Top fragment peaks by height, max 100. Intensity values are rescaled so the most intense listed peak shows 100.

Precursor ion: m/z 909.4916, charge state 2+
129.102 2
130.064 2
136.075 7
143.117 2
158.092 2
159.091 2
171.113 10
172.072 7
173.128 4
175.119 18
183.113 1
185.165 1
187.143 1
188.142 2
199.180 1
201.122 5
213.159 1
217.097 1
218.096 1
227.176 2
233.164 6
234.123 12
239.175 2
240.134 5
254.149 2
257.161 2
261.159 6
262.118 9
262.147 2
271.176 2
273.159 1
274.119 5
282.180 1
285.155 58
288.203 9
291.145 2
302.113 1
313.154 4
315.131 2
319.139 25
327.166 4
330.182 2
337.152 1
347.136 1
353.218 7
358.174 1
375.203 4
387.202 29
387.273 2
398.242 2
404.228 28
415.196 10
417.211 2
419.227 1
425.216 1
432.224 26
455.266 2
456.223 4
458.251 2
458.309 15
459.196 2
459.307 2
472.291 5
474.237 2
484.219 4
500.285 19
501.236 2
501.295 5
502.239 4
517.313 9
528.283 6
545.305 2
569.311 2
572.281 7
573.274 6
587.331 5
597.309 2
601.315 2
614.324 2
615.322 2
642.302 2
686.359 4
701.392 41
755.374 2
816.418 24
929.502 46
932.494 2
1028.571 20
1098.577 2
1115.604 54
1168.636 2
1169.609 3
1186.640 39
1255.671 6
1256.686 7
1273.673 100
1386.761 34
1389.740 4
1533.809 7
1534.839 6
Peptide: LGNFLSASVLDNEAVLR, 0.99
Calculated monoisotopic mass: 1816.9683 Da | Precursor mass error: +0.2 ppm | Intensity explained: 77% | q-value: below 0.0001 | Organism: Glycine max
Fragment matches: 175.119 -> y1; 288.203 -> y2; 387.273 -> y3; 458.309 -> y4; 701.392 -> y6; 816.418 -> y7; 929.502 -> y8; 1028.571 -> y9; 1115.604 -> y10; 1186.640 -> y11; 1273.673 -> y12; 1386.761 -> y13; 171.113 -> b2; 285.155 -> b3; 432.224 -> b4; 545.305 -> b5; 158.092 -> y1-NH3; 271.176 -> y2-NH3; 1098.577 -> y10-NH3; 1168.636 -> y11-H2O; 1169.609 -> y11-NH3; 1255.671 -> y12-H2O; 415.196 -> b4-NH3; 528.283 -> b5-NH3; 614.324 -> b6-H2O; 143.117 -> a2; 257.161 -> a3; 404.228 -> a4; 517.313 -> a5; 172.072 -> internal GN; 173.128 -> internal LS-CO; 183.113 -> internal LS-H2O; 185.165 -> internal VL-CO; 201.122 -> internal LS; 213.159 -> internal VL; 233.164 -> internal FL-CO; 234.123 -> internal NF-CO; 261.159 -> internal FL; 262.118 -> internal NF; 315.131 -> internal NEA; 319.139 -> internal GNF; 375.203 -> internal NFL; 419.227 -> internal FLSA; 1256.686 -> y12-H2O isotope

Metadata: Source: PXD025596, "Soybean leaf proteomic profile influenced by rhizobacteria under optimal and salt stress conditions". organism=Glycine max. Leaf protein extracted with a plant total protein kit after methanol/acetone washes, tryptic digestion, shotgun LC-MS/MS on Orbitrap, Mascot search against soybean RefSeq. Proteins were proteolysed with trypsin. Note that the instrument was Q Exactive HF.